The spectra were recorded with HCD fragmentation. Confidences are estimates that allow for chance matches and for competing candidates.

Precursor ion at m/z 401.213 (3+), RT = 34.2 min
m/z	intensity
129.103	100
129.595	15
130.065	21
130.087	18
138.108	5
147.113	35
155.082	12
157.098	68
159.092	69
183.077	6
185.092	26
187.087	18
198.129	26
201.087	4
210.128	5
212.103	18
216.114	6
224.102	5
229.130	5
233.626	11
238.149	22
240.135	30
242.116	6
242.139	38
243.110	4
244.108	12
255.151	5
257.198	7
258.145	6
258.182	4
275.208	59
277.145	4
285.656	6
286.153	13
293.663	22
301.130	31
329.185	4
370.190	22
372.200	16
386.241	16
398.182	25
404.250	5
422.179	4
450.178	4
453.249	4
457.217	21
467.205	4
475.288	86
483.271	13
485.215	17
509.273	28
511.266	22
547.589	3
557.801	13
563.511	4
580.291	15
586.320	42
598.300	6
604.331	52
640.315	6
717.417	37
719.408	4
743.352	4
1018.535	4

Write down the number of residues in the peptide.
11 amino acid residues.

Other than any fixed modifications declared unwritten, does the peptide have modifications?
Nope.

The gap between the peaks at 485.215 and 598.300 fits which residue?
It works out to 113.085, which fits leucine or isoleucine (L/I) (residue mass 113.084).

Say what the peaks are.
147.113 = y1 | 275.208 = y2 | 138.108 = y2 2+ | 404.250 = y3 | 475.288 = y4 | 238.149 = y4 2+ | 604.331 = y5 | 717.417 = y6 | 509.273 = y9 2+ | 557.801 = y10 2+ | 372.200 = y10 3+ | 185.092 = b2 | 242.116 = b3 | 485.215 = b5 | 598.300 = b6 | 129.103 = y1-H2O | 130.087 = y1-NH3 | 257.198 = y2-H2O | 258.182 = y2-NH3 | 129.595 = y2-NH3 2+ | 386.241 = y3-H2O | 586.320 = y5-H2O | 293.663 = y5-H2O 2+ | 224.102 = b3-H2O | 467.205 = b5-H2O | 580.291 = b6-H2O | 157.098 = a2 | 457.217 = a5 | 155.082 = PG internal | 183.077 = EA-H2O internal | 201.087 = EA internal | 212.103 = PGG internal | 216.114 = GW-CO internal | 240.135 = EK-H2O internal | 244.108 = GW internal | 258.145 = EK internal | 301.130 = GGW internal | 329.185 = AEK internal | 398.182 = PGGW internal | 511.266 = PGGWL internal | 640.315 = PGGWLE internal | 159.092 = immonium W

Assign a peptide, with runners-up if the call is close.
#1 SPGGWLEAEKK (very strong, 99%)